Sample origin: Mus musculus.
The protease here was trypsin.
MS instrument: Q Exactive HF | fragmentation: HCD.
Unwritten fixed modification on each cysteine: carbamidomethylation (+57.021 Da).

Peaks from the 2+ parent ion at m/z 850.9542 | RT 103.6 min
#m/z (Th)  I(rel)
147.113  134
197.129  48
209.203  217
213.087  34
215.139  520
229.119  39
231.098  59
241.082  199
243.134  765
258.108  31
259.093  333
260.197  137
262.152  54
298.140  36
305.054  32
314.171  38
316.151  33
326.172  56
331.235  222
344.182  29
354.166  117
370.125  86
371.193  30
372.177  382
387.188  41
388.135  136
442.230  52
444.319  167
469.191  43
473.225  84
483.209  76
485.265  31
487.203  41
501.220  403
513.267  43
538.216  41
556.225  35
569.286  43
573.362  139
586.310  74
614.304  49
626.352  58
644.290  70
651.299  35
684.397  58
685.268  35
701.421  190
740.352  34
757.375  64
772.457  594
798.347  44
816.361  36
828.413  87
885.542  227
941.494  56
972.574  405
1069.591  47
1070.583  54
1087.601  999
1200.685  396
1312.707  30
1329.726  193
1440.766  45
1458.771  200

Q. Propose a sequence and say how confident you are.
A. LEEEIDSLAQELALK, 0.99

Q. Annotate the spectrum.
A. y1 = 147.113 | y2 = 260.197 | y3 = 331.235 | y4 = 444.319 | y5 = 573.362 | y6 = 701.421 | y7 = 772.457 | y8 = 885.542 | y9 = 972.574 | y10 = 1087.601 | y11 = 1200.685 | y12 = 1329.726 | y13 = 1458.771 | b2 = 243.134 | b3 = 372.177 | b4 = 501.220 | b5 = 614.304 | b7 = 816.361 | y6-NH3 = 684.397 | y10-H2O = 1069.591 | y10-NH3 = 1070.583 | y12-NH3 = 1312.707 | y13-H2O = 1440.766 | b3-H2O = 354.166 | b4-H2O = 483.209 | b7-H2O = 798.347 | a2 = 215.139 | a3 = 344.182 | a4 = 473.225 | a5 = 586.310 | internal ID = 229.119 | internal EE-CO = 231.098 | internal EE-H2O = 241.082 | internal QE = 258.108 | internal EE = 259.093 | internal IDS-H2O = 298.140 | internal ELA = 314.171 | internal IDS = 316.151 | internal EEE-H2O = 370.125 | internal QEL = 371.193 | internal DSLA = 387.188 | internal EEE = 388.135 | internal LAQE = 442.230 | internal EEID = 487.203

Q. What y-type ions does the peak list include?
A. y1, y2, y3, y4, y5, y6, y7, y8, y9, y10, y11, y12 and y13.

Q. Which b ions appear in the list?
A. b2, b3, b4, b5 and b7.

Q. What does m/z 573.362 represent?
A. Ion: y5. m/z: 573.362. Corresponds to the last 5 residues (ELALK), charge 1+.